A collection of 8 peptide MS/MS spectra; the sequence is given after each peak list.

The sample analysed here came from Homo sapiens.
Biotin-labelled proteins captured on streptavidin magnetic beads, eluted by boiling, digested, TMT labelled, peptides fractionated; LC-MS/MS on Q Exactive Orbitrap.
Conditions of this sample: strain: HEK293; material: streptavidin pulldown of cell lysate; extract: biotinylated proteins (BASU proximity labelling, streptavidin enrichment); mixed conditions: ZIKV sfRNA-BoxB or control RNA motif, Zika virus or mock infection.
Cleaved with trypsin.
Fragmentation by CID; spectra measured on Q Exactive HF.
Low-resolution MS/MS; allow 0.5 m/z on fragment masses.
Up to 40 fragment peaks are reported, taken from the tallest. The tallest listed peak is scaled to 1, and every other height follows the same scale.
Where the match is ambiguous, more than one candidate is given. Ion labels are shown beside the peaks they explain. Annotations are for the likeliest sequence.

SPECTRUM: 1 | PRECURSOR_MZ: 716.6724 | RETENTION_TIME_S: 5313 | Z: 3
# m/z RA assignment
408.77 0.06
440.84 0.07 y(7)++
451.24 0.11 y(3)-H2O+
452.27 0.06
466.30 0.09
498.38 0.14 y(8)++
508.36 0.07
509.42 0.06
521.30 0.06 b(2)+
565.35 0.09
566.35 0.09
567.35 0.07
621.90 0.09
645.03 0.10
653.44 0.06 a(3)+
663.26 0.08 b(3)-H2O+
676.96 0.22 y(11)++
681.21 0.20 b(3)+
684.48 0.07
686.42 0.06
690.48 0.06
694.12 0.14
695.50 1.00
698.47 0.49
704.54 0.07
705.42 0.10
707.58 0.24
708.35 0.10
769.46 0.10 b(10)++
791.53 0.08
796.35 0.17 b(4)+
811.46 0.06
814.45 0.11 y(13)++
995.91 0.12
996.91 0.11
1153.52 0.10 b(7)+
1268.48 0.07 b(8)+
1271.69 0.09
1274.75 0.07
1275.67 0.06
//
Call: (tmtpro)-TDC(cam)DIEDDRLAAM(ox)FR
Confidence: 90%
Cleavages seen: 6 of 14; Protein: Acetyl-CoA carboxylase 1 (ACACA, Q13085); Measured neutral mass: 2146.995 Da

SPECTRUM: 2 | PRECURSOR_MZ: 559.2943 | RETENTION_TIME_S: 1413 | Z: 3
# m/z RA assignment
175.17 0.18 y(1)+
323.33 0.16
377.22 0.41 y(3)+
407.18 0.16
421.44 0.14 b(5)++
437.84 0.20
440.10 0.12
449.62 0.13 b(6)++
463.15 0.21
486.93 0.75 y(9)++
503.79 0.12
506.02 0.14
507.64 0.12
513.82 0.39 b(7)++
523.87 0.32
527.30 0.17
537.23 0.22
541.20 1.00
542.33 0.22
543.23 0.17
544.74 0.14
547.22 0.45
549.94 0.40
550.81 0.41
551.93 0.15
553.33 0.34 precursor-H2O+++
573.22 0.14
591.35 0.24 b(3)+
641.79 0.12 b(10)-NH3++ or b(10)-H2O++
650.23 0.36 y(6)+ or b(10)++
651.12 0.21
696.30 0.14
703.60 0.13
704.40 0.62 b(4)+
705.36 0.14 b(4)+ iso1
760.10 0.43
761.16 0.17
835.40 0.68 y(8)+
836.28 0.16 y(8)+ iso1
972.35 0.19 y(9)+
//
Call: (tmtpro)-QGTIHGQTGDTTR
Confidence: 99%
Cleavages seen: 7 of 12; Protein: Filaggrin-2 (FLG2, Q5D862); Measured neutral mass: 1674.861 Da

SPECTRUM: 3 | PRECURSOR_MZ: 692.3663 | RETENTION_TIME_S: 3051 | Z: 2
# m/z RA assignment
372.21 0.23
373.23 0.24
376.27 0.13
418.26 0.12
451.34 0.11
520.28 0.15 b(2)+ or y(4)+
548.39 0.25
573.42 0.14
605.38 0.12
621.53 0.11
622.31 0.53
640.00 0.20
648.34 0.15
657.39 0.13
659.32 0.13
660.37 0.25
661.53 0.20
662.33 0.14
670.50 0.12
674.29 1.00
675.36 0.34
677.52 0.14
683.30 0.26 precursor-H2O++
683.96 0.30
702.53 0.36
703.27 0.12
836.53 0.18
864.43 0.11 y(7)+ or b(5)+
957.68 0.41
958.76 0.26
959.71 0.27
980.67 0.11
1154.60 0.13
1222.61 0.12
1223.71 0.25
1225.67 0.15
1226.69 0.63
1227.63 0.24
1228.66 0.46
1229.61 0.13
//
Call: (tmtpro)-NTSQETMLR
Confidence: 85%
Cleavages seen: 0 of 8; Protein: Centromere protein F (CENPF, P49454); Measured neutral mass: 1382.718 Da

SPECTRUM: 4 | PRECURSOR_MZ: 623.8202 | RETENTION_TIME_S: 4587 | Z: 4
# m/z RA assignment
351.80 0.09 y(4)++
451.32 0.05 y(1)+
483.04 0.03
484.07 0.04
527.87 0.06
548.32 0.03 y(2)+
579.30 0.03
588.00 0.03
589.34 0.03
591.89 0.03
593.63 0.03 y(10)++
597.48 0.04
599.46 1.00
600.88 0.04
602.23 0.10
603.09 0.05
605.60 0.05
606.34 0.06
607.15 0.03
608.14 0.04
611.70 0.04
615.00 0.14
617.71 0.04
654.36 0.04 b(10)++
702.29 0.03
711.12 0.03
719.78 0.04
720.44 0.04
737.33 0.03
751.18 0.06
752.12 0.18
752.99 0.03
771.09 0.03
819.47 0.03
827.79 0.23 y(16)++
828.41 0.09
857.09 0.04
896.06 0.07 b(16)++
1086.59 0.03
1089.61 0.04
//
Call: (tmtpro)-M(ox)EEESGAPGVPSGNGAPGPK(tmtpro)
Confidence: 90%
Cleavages seen: 5 of 19; Protein: Heterogeneous nuclear ribonucleoprotein M (HNRNPM, P52272); Measured neutral mass: 2491.252 Da

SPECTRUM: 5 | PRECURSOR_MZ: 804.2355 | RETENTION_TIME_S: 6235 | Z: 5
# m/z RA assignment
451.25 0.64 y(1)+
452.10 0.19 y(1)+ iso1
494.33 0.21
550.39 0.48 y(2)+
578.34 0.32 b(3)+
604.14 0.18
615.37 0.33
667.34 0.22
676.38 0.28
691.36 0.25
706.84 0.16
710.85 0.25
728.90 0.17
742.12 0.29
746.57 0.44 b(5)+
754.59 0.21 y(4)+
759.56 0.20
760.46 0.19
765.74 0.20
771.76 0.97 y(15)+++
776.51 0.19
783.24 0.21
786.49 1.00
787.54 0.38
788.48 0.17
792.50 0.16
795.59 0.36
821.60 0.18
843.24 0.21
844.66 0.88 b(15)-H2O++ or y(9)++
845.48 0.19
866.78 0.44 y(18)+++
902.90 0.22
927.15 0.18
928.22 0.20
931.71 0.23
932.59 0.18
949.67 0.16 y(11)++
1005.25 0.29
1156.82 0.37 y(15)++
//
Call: (tmtpro)-ATTPASTANSDVATIPTDTPLK(tmtpro)EENEGFVK(tmtpro)
Confidence: 90%
Cleavages seen: 8 of 29; Protein: C-Jun-amino-terminal kinase-interacting protein 4 (SPAG9, O60271); Measured neutral mass: 4016.141 Da

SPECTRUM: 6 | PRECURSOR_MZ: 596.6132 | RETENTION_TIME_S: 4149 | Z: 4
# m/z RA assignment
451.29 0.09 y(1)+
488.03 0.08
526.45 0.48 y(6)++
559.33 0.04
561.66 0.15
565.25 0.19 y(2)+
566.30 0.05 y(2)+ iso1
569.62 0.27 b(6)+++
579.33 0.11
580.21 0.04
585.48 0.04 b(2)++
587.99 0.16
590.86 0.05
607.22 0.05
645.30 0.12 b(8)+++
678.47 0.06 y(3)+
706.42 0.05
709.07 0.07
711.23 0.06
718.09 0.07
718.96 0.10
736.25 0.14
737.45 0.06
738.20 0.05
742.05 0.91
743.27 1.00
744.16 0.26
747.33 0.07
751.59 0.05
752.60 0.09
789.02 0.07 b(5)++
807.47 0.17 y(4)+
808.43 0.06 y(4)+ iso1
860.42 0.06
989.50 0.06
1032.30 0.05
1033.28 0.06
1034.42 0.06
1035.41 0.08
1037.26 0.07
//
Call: (tmtpro)-K(tmtpro)K(tmtpro)YEDEINK(tmtpro)
Confidence: 99%
Cleavages seen: 6 of 8; Measured neutral mass: 2382.424 Da

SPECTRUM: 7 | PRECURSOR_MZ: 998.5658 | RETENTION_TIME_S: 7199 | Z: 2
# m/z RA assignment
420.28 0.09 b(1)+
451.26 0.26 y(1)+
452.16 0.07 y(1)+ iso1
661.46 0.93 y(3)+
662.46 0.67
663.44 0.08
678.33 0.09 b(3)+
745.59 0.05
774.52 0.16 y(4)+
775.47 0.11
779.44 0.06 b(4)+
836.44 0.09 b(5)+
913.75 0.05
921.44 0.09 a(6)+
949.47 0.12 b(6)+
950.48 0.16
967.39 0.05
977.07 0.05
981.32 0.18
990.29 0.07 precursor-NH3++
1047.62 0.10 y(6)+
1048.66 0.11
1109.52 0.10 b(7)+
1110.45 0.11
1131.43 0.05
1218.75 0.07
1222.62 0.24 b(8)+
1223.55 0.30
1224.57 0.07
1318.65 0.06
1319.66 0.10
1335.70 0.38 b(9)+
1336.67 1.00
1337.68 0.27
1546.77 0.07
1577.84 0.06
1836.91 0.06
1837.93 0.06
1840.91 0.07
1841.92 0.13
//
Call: (tmtpro)-DEETGLC(cam)LLPLK(tmtpro)
Confidence: 99%
Cleavages seen: 9 of 11; Protein: Desmoplakin (DSP, P15924); Measured neutral mass: 1995.117 Da

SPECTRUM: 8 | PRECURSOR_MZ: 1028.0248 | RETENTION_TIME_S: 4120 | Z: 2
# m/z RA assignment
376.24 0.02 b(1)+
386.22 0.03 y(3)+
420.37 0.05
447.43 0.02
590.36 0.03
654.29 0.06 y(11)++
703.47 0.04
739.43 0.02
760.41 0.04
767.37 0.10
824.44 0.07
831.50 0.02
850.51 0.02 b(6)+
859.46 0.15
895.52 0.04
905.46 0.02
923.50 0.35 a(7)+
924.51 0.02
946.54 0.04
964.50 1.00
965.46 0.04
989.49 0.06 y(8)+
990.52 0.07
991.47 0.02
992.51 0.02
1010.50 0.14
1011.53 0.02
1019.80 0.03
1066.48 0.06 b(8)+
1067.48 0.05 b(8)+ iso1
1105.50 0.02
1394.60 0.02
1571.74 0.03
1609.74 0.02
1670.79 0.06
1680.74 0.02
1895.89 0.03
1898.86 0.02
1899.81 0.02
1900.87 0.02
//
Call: (tmtpro)-AASQSTTDYNQVVPNR
Confidence: 90%
Cleavages seen: 5 of 15; Protein: Rho GTPase-activating protein 21 (ARHGAP21, Q5T5U3); Measured neutral mass: 2054.035 Da